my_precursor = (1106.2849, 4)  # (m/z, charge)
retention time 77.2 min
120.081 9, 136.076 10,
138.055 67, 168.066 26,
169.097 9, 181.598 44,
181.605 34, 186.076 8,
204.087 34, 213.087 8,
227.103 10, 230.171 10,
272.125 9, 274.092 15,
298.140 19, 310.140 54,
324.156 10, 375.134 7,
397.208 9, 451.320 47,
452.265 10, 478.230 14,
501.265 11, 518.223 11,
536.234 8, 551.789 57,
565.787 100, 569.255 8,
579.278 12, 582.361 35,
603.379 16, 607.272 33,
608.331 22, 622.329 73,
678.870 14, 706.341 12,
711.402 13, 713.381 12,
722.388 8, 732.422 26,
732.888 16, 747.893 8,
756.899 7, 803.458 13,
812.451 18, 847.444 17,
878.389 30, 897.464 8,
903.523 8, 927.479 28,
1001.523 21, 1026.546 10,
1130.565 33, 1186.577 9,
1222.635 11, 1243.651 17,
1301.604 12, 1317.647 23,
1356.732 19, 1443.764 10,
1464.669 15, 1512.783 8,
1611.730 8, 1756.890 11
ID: (tmtpro)-QGLEAM(ox)DEILSSPEPPDPAEVGDLFYDC(cam)VDTEMK(tmtpro)
Confidence in the match: probable
Not ruled out: n/a
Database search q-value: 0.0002
Protein's organism: Mus musculus
Observed mass: 4421.110 Da
Residues whose order the peaks leave open: Q1-L3, M6-L24
Ions assigned: 451.320 [y1], 582.361 [y2], 711.402 [y3], 812.451 [y4], 927.479 [y5], 1026.546 [y6], 1186.577 [y7], 1301.604 [y8], 1464.669 [y9], 1611.730 [y10], 603.379 [b3], 732.422 [b4], 803.458 [b5], 1001.523 [b7-CH4SO], 1130.565 [b8-CH4SO], 1243.651 [b9-CH4SO], 1356.732 [b10-CH4SO], 1443.764 [b11-CH4SO], 1756.890 [b14-CH4SO], 272.125 [int SSP], 298.140 [int PAE], 310.140 [int PPD], 324.156 [int PEP], 375.134 [int DC(cam)V], 397.208 [int PAEV], 478.230 [int PPDPA], 536.234 [int PEPPD], 569.255 [int PAEVGD], 607.272 [int PPDPAE], 120.081 [imm F], 136.076 [imm Y]

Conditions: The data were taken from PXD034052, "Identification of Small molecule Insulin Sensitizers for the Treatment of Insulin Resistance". The origin of the sample is Mus musculus. Sample conditions: multiplex: pooled TMTpro-16plex channels of mixed experimental conditions. Protease used: trypsin. Note that the data were acquired on Orbitrap Eclipse with HCD fragmentation.